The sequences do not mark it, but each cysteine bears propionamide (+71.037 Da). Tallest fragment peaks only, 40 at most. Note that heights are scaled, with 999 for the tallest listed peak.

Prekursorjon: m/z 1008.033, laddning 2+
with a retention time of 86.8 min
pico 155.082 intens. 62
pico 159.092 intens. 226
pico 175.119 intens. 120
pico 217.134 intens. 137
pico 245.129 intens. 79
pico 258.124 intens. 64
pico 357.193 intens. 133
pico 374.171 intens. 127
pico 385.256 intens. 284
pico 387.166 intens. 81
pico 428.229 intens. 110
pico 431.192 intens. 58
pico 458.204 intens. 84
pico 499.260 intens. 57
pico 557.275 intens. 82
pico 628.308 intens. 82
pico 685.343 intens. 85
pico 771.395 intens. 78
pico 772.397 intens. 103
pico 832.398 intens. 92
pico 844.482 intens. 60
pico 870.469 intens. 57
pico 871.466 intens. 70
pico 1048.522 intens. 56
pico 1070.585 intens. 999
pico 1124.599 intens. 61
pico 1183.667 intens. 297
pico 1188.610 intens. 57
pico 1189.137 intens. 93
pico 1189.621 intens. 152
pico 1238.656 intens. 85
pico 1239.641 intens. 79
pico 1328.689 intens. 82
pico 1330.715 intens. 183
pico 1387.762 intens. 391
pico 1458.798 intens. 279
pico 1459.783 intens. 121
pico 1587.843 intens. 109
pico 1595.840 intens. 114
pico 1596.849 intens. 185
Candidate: AVWAEAGFLPESELLNLR - 99%
Elemental formula: C93H143N23O27; Explained intensity: 57%; Bond coverage: 8 of 17; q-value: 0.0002; Protein match: Transketolase (TKT, Q6B855); Position in protein: 84-101; Peptide ends: one end was not made by the enzyme; Stretches of unproven order: A1-W3, G7-F8, P10-E11, S12-L17
Fragment annotation: 159.092 -> immonium W, 175.119 -> y1, 258.124 -> internal WA, 357.193 -> b3, 387.166 -> internal WAE, 428.229 -> b4, 458.204 -> internal WAEA, 557.275 -> b5, 628.308 -> b6, 832.398 -> b8, 844.482 -> y7, 1070.585 -> y9, 1183.667 -> y10, 1387.762 -> y12, 1458.798 -> y13, 1587.843 -> y14

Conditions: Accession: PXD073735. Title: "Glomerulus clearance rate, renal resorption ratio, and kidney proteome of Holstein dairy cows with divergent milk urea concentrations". This sample is of Bos taurus origin. Experimental condition: strain: German Holstein; material: kidney cortex and medulla; medium: total mixed ration, 15% crude protein. Proteolytic enzyme: trypsin. What were the spectra measured on? Q Exactive HF.